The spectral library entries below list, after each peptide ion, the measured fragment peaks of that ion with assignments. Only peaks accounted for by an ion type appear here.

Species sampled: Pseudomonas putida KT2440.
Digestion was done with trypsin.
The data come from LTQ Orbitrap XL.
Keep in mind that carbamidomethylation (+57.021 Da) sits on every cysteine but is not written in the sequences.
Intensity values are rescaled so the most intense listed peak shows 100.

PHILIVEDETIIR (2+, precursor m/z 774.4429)
{110.07, 6%} "imm(H)"|{175.12, 6%} "y1"|{235.12, 100%} "b2"|{348.20, 24%} "b3"
{461.28, 14%} "b4"|{725.91, 3%} "y12^2+"|{875.45, 3%} "y7"|{974.51, 25%} "y8"
{1087.60, 22%} "y9"|{1200.68, 40%} "y10"|{1313.76, 33%} "y11"
Match confidence: very high

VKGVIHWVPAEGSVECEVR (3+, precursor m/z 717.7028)
{159.09, 26%} "imm(W)"|{169.10, 14%} "int. PA"|{175.12, 17%} "y1"|{298.14, 6%} "int. PAE"
{563.26, 6%} "y4"|{616.78, 63%} "y11^2+"|{634.40, 6%} "b6"|{820.48, 24%} "b7"
{919.55, 48%} "b8"|{935.42, 52%} "y8"|{1064.46, 35%} "y9"|{1135.50, 12%} "y10"
{1232.55, 100%} "y11"
Match confidence: high

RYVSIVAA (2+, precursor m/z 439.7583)
{72.08, 100%} "imm(V)"|{86.10, 42%} "imm(L/I)"|{90.06, 13%} "y1"|{136.08, 43%} "imm(Y)"
{161.09, 58%} "y2"|{171.11, 4%} "int. VA"|{506.27, 12%} "b4"|{591.36, 12%} "a5"
{619.35, 77%} "b5"|{690.43, 21%} "a6"|{718.42, 49%} "b6"|{789.45, 4%} "b7"
Match confidence: very high